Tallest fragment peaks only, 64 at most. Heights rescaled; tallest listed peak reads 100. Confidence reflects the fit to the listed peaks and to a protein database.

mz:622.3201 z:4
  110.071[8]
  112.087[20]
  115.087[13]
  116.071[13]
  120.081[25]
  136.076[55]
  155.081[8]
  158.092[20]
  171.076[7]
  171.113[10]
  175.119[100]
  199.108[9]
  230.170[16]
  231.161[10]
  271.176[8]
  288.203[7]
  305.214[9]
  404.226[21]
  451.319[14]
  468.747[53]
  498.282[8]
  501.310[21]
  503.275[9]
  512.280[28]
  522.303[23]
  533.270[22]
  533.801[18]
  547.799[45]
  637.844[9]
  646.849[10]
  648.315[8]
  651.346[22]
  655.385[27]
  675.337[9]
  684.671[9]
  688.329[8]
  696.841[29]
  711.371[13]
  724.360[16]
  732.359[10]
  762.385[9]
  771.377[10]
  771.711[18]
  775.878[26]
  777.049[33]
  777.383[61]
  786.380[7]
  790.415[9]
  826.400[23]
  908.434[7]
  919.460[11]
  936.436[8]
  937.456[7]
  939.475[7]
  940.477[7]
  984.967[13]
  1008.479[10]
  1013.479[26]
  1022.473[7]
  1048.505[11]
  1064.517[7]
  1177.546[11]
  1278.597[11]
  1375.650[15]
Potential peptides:
1) [+304.2071]-RGPGYTSAPTEEERESFLR - 0.99
PTMs: a TMTpro tag on the N-terminus
Error: -0.4 ppm
Cleavages seen: 16 of 18
Protein: Isoform 4 of Fragile X messenger ribonucleoprotein 1 (FMR1, Q06787-5)
Location: 484-502
Protein's organism: Homo sapiens
Measured neutral mass: 2485.251 Da
Annotation:
imm. R-17 112.09
imm. F 120.08
imm. Y 136.08
internal-GP 155.08
y1-17 158.09
internal-PT-28 171.11
y1 175.12
internal-PT 199.11
b1^2+ 231.16
y2-17 271.18
y2 288.20
cleaved tag 305.21
y6^2+ 404.23
y7^2+ 468.75
b2-17 501.31
b7-18^2+ 503.28
b7^2+ 512.28
y4 522.30
y8^2+ 533.27
b8^2+ 547.80
b10-18^2+ 637.84
b10^2+ 646.85
y10^2+ 648.32
y5 651.35
b4-17 655.39
b16^3+ 684.67
y11-17^2+ 688.33
y11^2+ 696.84
b11^2+ 711.37
y12^2+ 732.36
y6-17 790.42
y14^2+ 826.40
y7-17 919.46
y16^2+ 936.44
y17^2+ 984.97
y18^2+ 1013.48
y8-17 1048.51
y9-17 1177.55
y10-17 1278.60
y11-17 1375.65

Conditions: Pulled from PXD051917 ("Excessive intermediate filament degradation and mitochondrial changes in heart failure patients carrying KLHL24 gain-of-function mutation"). The sample under study is from Homo sapiens. Protease for the digest: trypsin. MS instrument: Orbitrap Exploris 480 | fragmentation: HCD.